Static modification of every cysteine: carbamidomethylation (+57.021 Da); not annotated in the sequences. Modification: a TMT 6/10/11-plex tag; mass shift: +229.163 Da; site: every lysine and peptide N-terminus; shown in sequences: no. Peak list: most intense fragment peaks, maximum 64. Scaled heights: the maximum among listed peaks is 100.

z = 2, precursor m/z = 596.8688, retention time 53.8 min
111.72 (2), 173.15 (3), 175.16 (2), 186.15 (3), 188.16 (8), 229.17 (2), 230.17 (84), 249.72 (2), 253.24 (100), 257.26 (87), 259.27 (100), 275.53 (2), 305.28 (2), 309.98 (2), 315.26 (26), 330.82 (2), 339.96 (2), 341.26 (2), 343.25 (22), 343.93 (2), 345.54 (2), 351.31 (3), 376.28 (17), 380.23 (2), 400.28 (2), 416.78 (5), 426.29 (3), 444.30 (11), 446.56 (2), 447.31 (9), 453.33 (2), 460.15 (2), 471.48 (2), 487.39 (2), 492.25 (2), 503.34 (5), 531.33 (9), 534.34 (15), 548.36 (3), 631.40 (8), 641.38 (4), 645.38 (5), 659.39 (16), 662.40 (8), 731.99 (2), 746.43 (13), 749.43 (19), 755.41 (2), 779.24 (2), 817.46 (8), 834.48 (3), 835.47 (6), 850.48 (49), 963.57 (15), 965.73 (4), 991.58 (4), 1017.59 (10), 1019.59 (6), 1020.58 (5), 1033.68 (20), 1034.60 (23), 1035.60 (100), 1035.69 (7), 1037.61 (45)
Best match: ITSQSAK
Assignment confidence: 98%
Theoretical neutral mass: 1191.7229 Da; Mass error: +0.1 ppm; Cleavages seen: 6 of 6; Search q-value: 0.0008; Precursor neutral mass: 1191.723 Da; Order not shown by the fragments: none
Ions assigned:
  376.28 y1 +K
  447.31 y2 +A
  534.34 y3 +S
  662.40 y4 +Q
  749.43 y5 +S
  850.48 y6 +T
  343.25 b1 +I
  444.30 b2 +T
  531.33 b3 +S
  659.39 b4 +Q
  746.43 b5 +S
  817.46 b6 +A
  645.38 y4-NH3
  426.29 b2-H2O
  641.38 b4-H2O
  315.26 a1
  503.34 a3
  631.40 a4
  230.17 cleaved tag

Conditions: The sample under study is from Mytilus galloprovincialis. Sample conditions: run type: fraction series; material: gills; mixed conditions: control, solvent control (acetone) and TDCPP 10 µg/L at 7 and 28 days; extract: high pH reversed-phase peptide fraction; fraction: fraction 6. Enzyme: trypsin. Instrument: LTQ Orbitrap Elite.